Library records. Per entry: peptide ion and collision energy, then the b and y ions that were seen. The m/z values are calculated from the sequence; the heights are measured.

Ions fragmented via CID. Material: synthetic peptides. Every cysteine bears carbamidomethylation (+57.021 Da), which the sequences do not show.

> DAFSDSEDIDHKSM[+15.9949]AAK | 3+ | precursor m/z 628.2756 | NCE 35
187.071 3 b2
218.150 1 y2
262.131 1 y5++
289.187 6 y3
326.178 1 y6++
334.140 7 b3
394.708 4 y7++
421.172 2 b4
436.222 1 y4
452.221 1 y8++
508.763 3 y9++
523.254 1 y5
536.199 1 b5
566.277 59 y10++
616.739 11 b11++
623.231 1 b6
630.798 1 y11++
651.349 1 y6
674.314 12 y12++
724.302 1 b13++
731.828 25 y13++
752.273 1 b7
775.344 100 y14++
788.408 1 y7
833.339 1 b15++
848.878 83 y15++
867.300 1 b8
868.857 1 b16++
884.396 1 y16++
903.435 1 y8
980.384 1 b9
1016.519 1 y9
1095.411 1 b10
1131.546 1 y10
1232.470 1 b11

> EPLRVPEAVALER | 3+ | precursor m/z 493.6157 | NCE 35
175.119 5 y1
209.126 1 y3++
227.103 6 b2
244.645 6 y4++
294.179 19 y5++
298.182 3 b5++
304.162 23 y2
329.698 12 y6++
346.708 2 b6++
394.219 1 y7++
417.246 65 y3
442.745 28 y8++
488.283 100 y4
492.280 1 y9++
531.801 1 b10++
570.330 8 y10++
587.351 22 y5
588.343 7 b11++
595.356 1 b5
626.872 2 y11++
658.388 12 y6
675.399 1 y12++
692.409 1 b6
787.431 6 y7
821.452 1 b7
884.484 6 y8
892.489 1 b8

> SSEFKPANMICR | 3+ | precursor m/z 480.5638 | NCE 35
168.078 1 y2++
175.071 11 b2
175.119 11 y1
224.620 2 y3++
290.141 3 y4++
290.142 3 b5++
304.114 6 b3
335.150 12 y2
338.669 1 b6++
347.162 2 y5++
374.187 1 b7++
431.207 7 y7++
431.209 7 b8++
448.234 20 y3
451.182 5 b4
495.255 8 y8++
496.729 5 b9++
553.271 2 b10++
568.789 52 y9++
579.274 7 y4
579.277 7 b5
633.286 100 b11++
633.310 100 y10++
676.826 4 y11++
693.317 1 y5
747.367 2 b7
764.354 1 y6
861.407 6 y7
861.410 6 b8
989.502 1 y8
992.451 2 b9
1105.535 1 b10

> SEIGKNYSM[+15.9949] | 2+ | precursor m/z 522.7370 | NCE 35
166.053 6 y1
217.082 43 b2
253.085 10 y2
258.145 1 b5++
315.166 1 b6++
330.166 17 b3
358.158 1 y6++
387.187 3 b4
396.698 1 b7++
414.700 100 y7++
416.149 4 y3
440.214 1 b8++
479.221 1 y8++
515.282 1 b5
530.192 3 y4
629.325 3 b6
658.286 7 y5
715.308 76 y6
792.389 12 b7
828.392 67 y7
879.421 18 b8
957.435 1 y8

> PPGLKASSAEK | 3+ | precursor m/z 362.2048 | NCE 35
138.581 1 y2++
147.113 16 y1
174.100 1 y3++
195.113 2 b2
217.616 1 y4++
247.160 4 b5++
252.134 2 b3
261.132 2 y5++
276.155 2 y2
282.679 11 b6++
296.650 4 y6++
326.195 2 b7++
347.193 8 y3
365.218 7 b4
405.229 3 b9++
417.240 2 y8++
434.225 14 y4
445.751 16 y9++
469.751 24 b10++
493.313 18 b5
494.277 100 y10++
521.257 15 y5
564.350 1 b6
592.294 9 y6
651.382 1 b7
720.389 1 y7
738.414 1 b8
809.452 1 b9
833.473 1 y8
890.494 1 y9

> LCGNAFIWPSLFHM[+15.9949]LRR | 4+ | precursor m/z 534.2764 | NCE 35
166.114 1 y2++
175.119 1 y1
243.471 1 y5+++
274.122 2 b2
292.494 1 y6+++
296.173 1 y4++
330.188 1 y7+++
331.143 1 b3
331.220 1 y2
359.199 1 y8+++
391.550 34 y9+++
438.237 3 y6++
444.304 1 y3
445.186 2 b4
453.577 42 y10+++
491.271 8 y11+++
494.779 3 y7++
516.224 30 b5
538.295 1 y8++
540.294 1 y12+++
563.973 1 y13+++
586.821 100 y9++
591.340 1 y4
620.995 5 y15+++
653.996 2 b16+++
663.292 24 b6
674.338 5 y16+++
679.861 91 y10++
728.398 1 y5
736.403 37 y11++
772.379 1 b13++
776.376 31 b7
809.937 1 y12++
845.456 1 y13++
845.897 1 b14++
875.467 1 y6
902.439 1 b15++
902.477 1 y14++
962.455 4 b8
980.490 1 b16++
1011.003 1 y16++
1059.508 1 b9
1146.540 1 b10
1172.636 1 y9
1259.624 1 b11
1358.715 1 y10

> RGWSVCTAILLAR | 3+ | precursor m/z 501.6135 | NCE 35
175.119 8 y1
214.130 1 b2
236.666 1 y4++
244.124 6 b4++
246.156 31 y2
293.208 13 y5++
293.658 13 b5++
328.726 9 y6++
359.240 47 y3
373.674 14 b6++
379.250 6 y7++
400.209 5 b3
424.198 13 b7++
459.266 63 y8++
459.716 63 b8++
472.324 61 y4
487.241 19 b4
508.800 1 y9++
516.258 28 b9++
572.800 100 b10++
585.408 53 y5
586.310 31 b5
629.342 77 b11++
645.355 5 y11++
656.445 10 y6
664.861 19 b12++
746.340 5 b6
757.493 11 y7
847.388 6 b7
917.524 4 y8
918.425 18 b8
1031.509 4 b9
1144.593 1 b10